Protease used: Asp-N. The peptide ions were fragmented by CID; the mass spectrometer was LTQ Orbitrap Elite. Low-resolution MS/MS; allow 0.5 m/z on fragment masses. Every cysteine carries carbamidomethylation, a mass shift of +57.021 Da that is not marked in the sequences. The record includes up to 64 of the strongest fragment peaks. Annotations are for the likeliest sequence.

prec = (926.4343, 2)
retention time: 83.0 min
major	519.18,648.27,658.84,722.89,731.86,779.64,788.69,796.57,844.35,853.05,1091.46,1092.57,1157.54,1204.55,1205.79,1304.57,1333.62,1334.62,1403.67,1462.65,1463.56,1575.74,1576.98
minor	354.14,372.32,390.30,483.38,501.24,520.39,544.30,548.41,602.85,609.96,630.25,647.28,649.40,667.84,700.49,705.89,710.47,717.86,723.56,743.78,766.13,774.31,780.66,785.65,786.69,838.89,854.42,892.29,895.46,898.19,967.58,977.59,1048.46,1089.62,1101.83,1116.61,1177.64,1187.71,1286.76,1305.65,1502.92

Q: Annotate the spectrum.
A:
- 1204.55: b11
- 1333.62: b12
- 1575.74: b14
- 731.86: b13++
- 853.05: b15++
- 1462.65: b13
- 788.69: b14++
- 1304.57: y11
- 1463.56: b13 isotope
- 1091.46: b10
- 1334.62: b12 isotope
- 648.27: y5
- 1403.67: y12
- 722.89: b13-H2O++
- 519.18: y4
- 1092.57: b10 isotope
- 501.24: y4-H2O
- 548.41: b5
- 390.30: y3
- 977.59: b9
- 630.25: y5-H2O
- 649.40: y5 isotope

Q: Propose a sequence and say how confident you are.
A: DGIYVSERGNIEELEE
Est. probability: 0.99

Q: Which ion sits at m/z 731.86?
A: The peak at m/z 731.86 belongs to b13++, i.e. the first 13 residues (DGIYVSERGNIEE), charge 2+.

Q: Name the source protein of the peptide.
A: Large ribosomal subunit protein uL6A (rpl901, Q10232), residues 175 to 190.